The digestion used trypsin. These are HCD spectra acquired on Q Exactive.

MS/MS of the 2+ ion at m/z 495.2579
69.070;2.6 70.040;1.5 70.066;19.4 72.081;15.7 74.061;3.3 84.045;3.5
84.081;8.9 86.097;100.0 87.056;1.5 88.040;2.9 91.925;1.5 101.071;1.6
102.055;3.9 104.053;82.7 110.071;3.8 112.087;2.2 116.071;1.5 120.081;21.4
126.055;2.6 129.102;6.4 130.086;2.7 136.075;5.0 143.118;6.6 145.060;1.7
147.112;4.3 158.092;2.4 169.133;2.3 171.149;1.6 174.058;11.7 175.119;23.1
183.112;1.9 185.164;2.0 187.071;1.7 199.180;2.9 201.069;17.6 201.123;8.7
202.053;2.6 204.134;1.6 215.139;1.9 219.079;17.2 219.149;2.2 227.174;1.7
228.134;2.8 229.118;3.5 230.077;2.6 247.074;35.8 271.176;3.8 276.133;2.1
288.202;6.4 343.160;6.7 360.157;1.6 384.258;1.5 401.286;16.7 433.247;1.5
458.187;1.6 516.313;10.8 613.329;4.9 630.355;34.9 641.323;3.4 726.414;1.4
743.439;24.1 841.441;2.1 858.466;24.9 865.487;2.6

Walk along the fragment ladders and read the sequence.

The 2+ precursor ion, m/z 495.2579, has neutral mass 988.501 Da.

Series: y; read from: C-terminus; start: water plus a proton (19.018):
y1 175.119: +156.101 = R
y2 288.202: +113.083 = L/I
y3 401.286: +113.084 = L/I
y4 516.313: +115.027 = D
y5 630.355: +114.042 = N
y6 743.439: +113.084 = L/I
y7 858.466: +115.027 = D
How far from the last y ion to MH+? 131.04 = M

b ions read from the N-terminal end; the starting point is a proton (1.007):
b2 247.074: +246.067 = tentatively D + M, order unknown
b3 360.157: +113.083 = L/I

Record: peptide MDINDLLR, matched; mass 988.501 Da, calculated. Telling L from I takes more than these masses.

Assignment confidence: 0.99
Fragment ions: imm L/I at 86.097 | imm N at 87.056 | imm D at 88.040 | imm M at 104.053 | imm R-NH3 at 112.087 | y1-NH3 at 158.092 | y1 at 175.119 | LL-CO internal at 199.180 | DI-CO internal at 201.123 | a2 at 219.079 | LL internal at 227.174 | IN internal at 228.134 | DI internal at 229.118 | ND internal at 230.077 | b2 at 247.074 | y2-NH3 at 271.176 | y2 at 288.202 | DIN internal at 343.160 | b3 at 360.157 | y3-NH3 at 384.258 | y3 at 401.286 | DIND internal at 458.187 | y4 at 516.313 | y5-NH3 at 613.329 | y5 at 630.355 | y6-NH3 at 726.414 | y6 at 743.439 | y7-NH3 at 841.441 | y7 at 858.466